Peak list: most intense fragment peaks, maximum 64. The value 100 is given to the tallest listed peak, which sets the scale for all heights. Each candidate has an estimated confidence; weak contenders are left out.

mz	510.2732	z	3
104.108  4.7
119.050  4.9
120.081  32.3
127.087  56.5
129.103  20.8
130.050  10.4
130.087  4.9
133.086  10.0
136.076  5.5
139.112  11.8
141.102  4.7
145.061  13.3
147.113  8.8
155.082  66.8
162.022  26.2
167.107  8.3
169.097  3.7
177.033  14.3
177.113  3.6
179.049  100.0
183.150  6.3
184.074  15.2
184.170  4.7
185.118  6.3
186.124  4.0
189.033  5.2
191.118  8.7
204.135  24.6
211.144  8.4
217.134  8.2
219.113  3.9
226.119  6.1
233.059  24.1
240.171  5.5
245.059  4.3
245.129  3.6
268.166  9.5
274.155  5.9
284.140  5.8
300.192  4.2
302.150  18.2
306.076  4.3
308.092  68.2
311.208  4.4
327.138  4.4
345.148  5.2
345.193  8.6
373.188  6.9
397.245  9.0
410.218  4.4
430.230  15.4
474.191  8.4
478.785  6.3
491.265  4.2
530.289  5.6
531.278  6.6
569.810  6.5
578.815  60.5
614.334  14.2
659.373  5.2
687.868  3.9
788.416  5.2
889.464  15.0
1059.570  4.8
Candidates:
1. GPFAPGITEKTPEGK (confident, 99%)
PTMs: none; Formula: C69H109N17O22; Error: +2.9 ppm; Source protein: Perilipin-3 (Plin3, Q9DBG5); Position in protein: 423-437; Protein's organism: Mus musculus
Fragment assignments: y1 147.113, y2 204.135, y4 430.230, y5 531.278, y6 659.373, y7 788.416, y8 889.464, y10 1059.570, y10(2+) 530.289, y11(2+) 578.815, y12(2+) 614.334, y13(2+) 687.868, y14(3+) 491.265, b2 155.082, b3 302.150, b4 373.188, y1-18 129.103, y1-17 130.087, y2-18 186.124, y11-18(2+) 569.810, b3-18 284.140, a2 127.087, a3 274.155, a4 345.193, AP-28 internal 141.102, AP internal 169.097, FA-28 internal 191.118, PF-28 internal 217.134, FA internal 219.113, APG internal 226.119, PF internal 245.129, PGI internal 268.166, imm F 120.081

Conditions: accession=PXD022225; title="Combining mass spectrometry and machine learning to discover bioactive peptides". Sample from Mus musculus. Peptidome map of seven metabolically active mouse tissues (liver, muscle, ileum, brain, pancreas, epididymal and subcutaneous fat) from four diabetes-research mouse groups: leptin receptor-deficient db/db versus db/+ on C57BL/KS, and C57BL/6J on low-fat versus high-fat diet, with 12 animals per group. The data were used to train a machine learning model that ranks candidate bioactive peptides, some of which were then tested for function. The sample: material: liver; strain: C57BL/KS; genotype: Lepr db/+; health: lean control; time: age 15 weeks. The peptides were not produced by a protease digestion step. Fragmentation = HCD.